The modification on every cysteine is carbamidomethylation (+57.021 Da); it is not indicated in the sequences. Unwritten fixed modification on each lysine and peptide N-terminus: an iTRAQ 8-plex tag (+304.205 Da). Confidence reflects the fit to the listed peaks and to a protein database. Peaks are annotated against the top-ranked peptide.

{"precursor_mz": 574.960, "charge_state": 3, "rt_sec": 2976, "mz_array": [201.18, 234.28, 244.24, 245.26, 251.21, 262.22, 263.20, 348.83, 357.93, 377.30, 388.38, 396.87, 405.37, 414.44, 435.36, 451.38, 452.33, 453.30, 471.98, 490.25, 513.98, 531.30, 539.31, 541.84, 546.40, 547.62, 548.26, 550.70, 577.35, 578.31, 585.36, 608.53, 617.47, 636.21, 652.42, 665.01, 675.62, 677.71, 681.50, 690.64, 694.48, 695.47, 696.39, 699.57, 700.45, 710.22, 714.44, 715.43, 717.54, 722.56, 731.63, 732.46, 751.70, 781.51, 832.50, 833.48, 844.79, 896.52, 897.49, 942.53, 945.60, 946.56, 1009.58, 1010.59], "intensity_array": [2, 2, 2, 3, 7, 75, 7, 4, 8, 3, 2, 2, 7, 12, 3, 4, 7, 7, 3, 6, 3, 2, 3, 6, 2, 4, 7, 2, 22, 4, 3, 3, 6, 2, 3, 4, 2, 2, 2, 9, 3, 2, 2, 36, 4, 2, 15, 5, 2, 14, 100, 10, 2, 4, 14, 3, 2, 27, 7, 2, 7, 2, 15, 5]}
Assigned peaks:
| m/z | ion |
|---|---|
| 262.22 | y2 |
| 377.30 | y3 |
| 490.25 | y4 |
| 577.35 | y5 |
| 714.44 | y6 |
| 357.93 | y6++ |
| 414.44 | y7++ |
| 942.53 | y8 |
| 471.98 | y8++ |
| 452.33 | b1 |
| 539.31 | b2 |
| 652.42 | b3 |
| 781.51 | b4 |
| 896.52 | b5 |
| 1009.58 | b6 |
| 617.47 | b8++ |
| 731.63 | b10++ |
| 696.39 | y6-H2O |
| 722.56 | b10-H2O++ |
| 578.31 | y5 isotope |
| 715.43 | y6 isotope |
| 897.49 | b5 isotope |
| 1010.59 | b6 isotope |
Proposed peptides:
1) M(ox)SLEDLHSLDSR (high)
Modifications: oxidation on M1; Share of listed intensity explained: 64%; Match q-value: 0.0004; Neutral mass: 1721.858 Da

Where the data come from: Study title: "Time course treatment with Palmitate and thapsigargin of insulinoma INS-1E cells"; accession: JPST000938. The sample originates from Rattus rattus. Proteolysis: trypsin. Acquisition: CID on LTQ Orbitrap Velos. MS2 resolution: low (0.5 m/z tolerance).